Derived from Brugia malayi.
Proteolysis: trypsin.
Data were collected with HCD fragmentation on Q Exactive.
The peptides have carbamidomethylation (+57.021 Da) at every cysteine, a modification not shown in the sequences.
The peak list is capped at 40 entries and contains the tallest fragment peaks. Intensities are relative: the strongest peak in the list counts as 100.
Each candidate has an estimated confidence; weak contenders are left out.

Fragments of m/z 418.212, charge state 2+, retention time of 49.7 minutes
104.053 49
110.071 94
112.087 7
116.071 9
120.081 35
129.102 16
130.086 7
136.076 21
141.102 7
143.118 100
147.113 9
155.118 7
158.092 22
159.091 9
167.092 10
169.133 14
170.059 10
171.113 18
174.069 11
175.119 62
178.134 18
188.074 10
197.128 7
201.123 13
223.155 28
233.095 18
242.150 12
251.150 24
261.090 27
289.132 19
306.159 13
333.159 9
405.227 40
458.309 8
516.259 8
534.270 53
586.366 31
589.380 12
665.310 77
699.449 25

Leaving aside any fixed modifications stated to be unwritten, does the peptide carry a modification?
None.

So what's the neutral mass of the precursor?
834.409 Da; that is (m/z − 1.00728) times 2.

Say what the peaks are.
175.12  y(1) +R
306.16  y(2) +M
405.23  y(3) +V
534.27  y(4) +E
665.31  y(5) +M
333.16  y(5)^2
171.11  b(2) +GL
158.09  y(1)-17
289.13  y(2)-17
516.26  y(4)-18
143.12  a(2)
233.10  internal-ME-28
261.09  internal-ME
104.05  imm. M
112.09  imm. R-17

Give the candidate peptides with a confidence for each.
GLMEVMR [0.98]

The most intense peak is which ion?
m/z 143.118 is assigned as a(2), that is, the first 2 residues (GL), charge 1+, minus CO.

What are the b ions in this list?
b2.

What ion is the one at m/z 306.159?
The ion observed at m/z 306.159 is y(2). It represents the last 2 residues (MR), charge 1+.